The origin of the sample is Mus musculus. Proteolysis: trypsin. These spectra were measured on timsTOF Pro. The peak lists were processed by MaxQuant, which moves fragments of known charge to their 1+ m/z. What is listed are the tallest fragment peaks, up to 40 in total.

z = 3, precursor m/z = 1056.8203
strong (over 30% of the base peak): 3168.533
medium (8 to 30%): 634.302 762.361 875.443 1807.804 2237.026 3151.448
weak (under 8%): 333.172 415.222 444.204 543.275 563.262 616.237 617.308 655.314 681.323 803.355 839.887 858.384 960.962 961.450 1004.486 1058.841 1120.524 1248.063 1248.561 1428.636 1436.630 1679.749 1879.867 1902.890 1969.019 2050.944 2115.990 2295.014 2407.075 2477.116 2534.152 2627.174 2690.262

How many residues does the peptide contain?
27 residues.

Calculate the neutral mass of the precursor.
3167.439 Da, from (m/z − 1.00728) × 3.

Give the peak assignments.
333.172: y3 +DAK
563.262: y5 +TE
634.302: y6 +A
762.361: y7 +Q
875.443: y8 +L
1004.486: y9 +E
1248.561: y11 +ED
681.323: y12(2+) +L
2237.026: y19
1248.063: y21(2+) +EE
415.222: b4
543.275: b5 +Q
803.355: b7 +ME
1436.630: b12
839.887: b14(2+) +LE
1807.804: b15 +E
960.962: b16(2+) +L
2407.075: b20
444.204: y4-H2O
858.384: y15-NH3(2+)
2477.116: y21-H2O
1902.890: b16-H2O

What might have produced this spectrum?
ALETQMEEM[Oxidation]KTQLEELEDELQATEDAK
Assignment confidence: near certain, 99%

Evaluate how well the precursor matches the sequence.
Taking 1056.8197 as the calculated m/z, the error equals +0.5 ppm.

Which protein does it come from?
Myosin-11 (Myh11, Q69ZX3), residues 1548 to 1574.

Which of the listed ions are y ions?
y3, y5, y6, y7, y8, y9, y11, y12, y19 and y21.

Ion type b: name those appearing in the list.
b4, b5, b7, b12, b14, b15, b16 and b20.